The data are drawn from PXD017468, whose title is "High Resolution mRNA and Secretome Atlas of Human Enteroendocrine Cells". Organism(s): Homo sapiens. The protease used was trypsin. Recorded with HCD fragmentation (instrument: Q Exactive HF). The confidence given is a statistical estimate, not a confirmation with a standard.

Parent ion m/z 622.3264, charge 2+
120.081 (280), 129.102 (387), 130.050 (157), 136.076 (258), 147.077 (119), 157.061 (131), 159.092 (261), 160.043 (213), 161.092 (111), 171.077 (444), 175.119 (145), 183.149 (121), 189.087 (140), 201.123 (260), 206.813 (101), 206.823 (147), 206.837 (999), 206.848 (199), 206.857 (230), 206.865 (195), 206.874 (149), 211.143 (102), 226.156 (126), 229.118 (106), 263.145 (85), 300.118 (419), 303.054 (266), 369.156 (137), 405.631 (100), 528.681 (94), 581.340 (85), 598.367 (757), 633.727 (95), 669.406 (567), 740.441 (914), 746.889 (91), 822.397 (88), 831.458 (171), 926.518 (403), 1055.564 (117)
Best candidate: STEWAAPNVLR
Certainty: 0.99
Competing matches: none
Mods: none; Formula: C55H86N16O17; Calculated mass: 1242.6357 Da; Error: +2.1 ppm; Matched intensity: 45%; Cleavages seen: 6 of 10; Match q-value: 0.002; Protein: Methanethiol oxidase (SELENBP1, Q13228); Precursor neutral mass: 1242.638 Da; Stretches of unproven order: S1-T2, P7-L10
Fragment ions: y1+ = 175.119, y5+ = 598.367, y6+ = 669.406, y7+ = 740.441, y8+ = 926.518, y9+ = 1055.564, b2+ = 189.087, y5-NH3+ = 581.340, b2-H2O+ = 171.077, b3-H2O+ = 300.118, a2+ = 161.092, W immonium = 159.092